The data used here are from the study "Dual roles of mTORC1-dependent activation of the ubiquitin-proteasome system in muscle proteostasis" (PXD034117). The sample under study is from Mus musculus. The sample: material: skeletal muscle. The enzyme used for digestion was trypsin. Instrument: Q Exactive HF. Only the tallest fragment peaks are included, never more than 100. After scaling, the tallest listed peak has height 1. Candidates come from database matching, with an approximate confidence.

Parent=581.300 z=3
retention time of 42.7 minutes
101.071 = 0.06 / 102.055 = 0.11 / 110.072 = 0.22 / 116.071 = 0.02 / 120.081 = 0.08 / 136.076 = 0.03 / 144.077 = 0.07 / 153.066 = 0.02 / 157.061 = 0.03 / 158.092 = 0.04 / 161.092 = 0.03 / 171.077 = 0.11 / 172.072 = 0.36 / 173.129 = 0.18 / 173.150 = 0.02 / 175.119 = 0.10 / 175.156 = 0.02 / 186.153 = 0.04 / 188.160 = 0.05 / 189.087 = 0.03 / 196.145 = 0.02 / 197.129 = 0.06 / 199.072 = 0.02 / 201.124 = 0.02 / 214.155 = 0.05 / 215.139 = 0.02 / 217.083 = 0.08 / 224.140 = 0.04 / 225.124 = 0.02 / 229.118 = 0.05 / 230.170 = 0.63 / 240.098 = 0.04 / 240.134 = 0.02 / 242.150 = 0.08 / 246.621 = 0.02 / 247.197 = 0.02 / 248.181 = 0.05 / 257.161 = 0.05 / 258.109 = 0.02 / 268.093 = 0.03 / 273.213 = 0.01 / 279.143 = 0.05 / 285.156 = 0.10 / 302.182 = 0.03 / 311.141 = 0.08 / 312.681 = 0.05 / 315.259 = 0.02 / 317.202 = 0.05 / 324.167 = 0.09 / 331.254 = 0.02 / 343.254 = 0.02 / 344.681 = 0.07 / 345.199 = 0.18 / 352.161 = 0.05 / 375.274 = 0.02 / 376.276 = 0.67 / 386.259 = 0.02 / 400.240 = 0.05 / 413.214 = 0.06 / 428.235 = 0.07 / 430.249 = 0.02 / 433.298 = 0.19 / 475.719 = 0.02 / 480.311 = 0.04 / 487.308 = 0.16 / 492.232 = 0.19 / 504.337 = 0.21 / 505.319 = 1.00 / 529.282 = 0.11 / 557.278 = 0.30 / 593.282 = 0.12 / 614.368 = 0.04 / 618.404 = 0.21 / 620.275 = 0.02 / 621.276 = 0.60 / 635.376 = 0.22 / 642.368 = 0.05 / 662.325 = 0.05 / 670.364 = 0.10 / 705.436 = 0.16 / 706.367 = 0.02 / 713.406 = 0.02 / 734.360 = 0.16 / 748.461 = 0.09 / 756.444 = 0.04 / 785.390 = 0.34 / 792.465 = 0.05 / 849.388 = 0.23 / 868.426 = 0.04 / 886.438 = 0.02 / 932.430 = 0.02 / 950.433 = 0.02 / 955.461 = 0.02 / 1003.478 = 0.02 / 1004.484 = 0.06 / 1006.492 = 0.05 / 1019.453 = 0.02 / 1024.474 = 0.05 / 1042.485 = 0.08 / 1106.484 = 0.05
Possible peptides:
  (+229.16)-DM(+15.99)ELDTSSIEK(+229.16) - very likely
Monoisotopic mass: 1740.8857 Da; Bond coverage: 10 of 10; Species: Mus musculus; Neutral mass: 1740.878 Da
Interpreted peaks: 102.055 (E immonium), 230.170 (intact tag), 317.202 (a1), 345.199 (b1), 376.276 (y1), 428.235 (b2-CH4SO), 487.308 (y2-H2O), 492.232 (b2), 505.319 (y2), 557.278 (b3-CH4SO), 593.282 (a3), 618.404 (y3), 621.276 (b3), 670.364 (b4-CH4SO), 705.436 (y4), 706.367 (a4), 734.360 (b4), 785.390 (b5-CH4SO), 792.465 (y5), 849.388 (b5), 886.438 (b6-CH4SO), 932.430 (b6-H2O), 950.433 (b6), 1019.453 (b7-H2O), 1106.484 (b8-H2O)